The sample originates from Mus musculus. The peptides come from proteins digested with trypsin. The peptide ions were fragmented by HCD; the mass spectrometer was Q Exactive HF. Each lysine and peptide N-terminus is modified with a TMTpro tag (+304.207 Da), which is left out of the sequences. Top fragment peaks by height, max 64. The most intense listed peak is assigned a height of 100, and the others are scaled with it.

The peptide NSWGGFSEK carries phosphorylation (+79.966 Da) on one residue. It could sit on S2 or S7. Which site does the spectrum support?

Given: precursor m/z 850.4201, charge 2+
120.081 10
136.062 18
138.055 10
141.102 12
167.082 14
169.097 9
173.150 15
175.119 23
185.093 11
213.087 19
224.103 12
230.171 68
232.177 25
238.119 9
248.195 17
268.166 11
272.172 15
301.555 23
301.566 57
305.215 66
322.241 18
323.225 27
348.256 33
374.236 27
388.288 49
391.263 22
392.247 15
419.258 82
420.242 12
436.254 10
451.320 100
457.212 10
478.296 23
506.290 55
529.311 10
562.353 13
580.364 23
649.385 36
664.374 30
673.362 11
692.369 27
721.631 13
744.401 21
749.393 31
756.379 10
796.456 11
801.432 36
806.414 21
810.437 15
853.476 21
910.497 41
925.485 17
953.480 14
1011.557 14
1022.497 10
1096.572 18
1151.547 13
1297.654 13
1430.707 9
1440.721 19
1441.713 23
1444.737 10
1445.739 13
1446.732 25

NSWGGFS(ph)EK, modified at S7. Fits S7, not S2: b2+ at 506.290, b3+ at 692.369 and b4+ at 749.393.

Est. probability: 0.99
Fragment ions: 120.081 (F immonium); 305.215 (whole tag); 391.263 (a1+); 419.258 (b1+); 451.320 (y1+); 478.296 (a2+); 506.290 (b2+); 562.353 (y2-H2O+); 580.364 (y2+); 649.385 (y3-H3PO4+); 664.374 (a3+); 692.369 (b3+); 749.393 (b4+); 796.456 (y4-H3PO4+); 801.432 (p-H3PO4++); 806.414 (b5+); 853.476 (y5-H3PO4+); 910.497 (y6-H3PO4+); 925.485 (a6+); 953.480 (b6+); 1022.497 (b7-H3PO4+); 1096.572 (y7-H3PO4+); 1151.547 (b8-H3PO4+)